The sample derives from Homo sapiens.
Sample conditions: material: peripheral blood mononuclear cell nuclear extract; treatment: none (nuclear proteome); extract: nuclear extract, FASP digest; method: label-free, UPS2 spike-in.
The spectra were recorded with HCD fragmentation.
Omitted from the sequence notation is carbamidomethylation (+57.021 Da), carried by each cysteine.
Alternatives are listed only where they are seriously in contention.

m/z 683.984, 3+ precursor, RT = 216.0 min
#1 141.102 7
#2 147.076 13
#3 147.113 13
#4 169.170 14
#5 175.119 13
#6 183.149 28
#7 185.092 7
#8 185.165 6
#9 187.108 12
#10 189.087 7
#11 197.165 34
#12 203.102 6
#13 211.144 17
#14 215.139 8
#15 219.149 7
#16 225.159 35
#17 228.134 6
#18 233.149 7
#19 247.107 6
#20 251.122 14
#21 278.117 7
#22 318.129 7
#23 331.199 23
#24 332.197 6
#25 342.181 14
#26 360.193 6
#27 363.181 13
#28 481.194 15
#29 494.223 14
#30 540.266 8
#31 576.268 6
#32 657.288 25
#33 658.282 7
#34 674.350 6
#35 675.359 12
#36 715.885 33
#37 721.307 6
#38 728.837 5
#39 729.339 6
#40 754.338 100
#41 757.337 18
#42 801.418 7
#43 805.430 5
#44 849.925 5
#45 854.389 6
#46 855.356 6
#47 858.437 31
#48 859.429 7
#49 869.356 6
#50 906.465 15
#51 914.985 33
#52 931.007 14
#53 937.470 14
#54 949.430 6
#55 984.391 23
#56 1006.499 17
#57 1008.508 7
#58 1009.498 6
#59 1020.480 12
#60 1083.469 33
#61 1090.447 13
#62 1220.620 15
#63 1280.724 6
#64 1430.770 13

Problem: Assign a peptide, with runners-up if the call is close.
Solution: TTDYIYPIVDDPYMMGR
Certainty: 99%

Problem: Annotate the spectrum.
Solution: {"y(1)+": 175.119, "y(3)+": 363.181, "y(4)+": 494.223, "y(5)+": 657.288, "y(6)+": 754.338, "y(7)+": 869.356, "y(8)+": 984.391, "y(9)+": 1083.469, "y(12)++": 728.837, "b(2)+": 203.102, "b(3)+": 318.129, "b(4)+": 481.194, "b(6)+": 757.337, "b(7)+": 854.389, "b(2)-H2O+": 185.092, "b(5)-H2O+": 576.268, "int. PIVDD": 540.266, "y(12)++ isotope": 729.339}

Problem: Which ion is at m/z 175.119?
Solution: The signal at m/z 175.119 corresponds to y(1)+, namely the last residue (R), charge 1+.

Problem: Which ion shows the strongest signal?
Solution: m/z 754.338 corresponds to y(6)+, i.e. the last 6 residues (PYMMGR), charge 1+.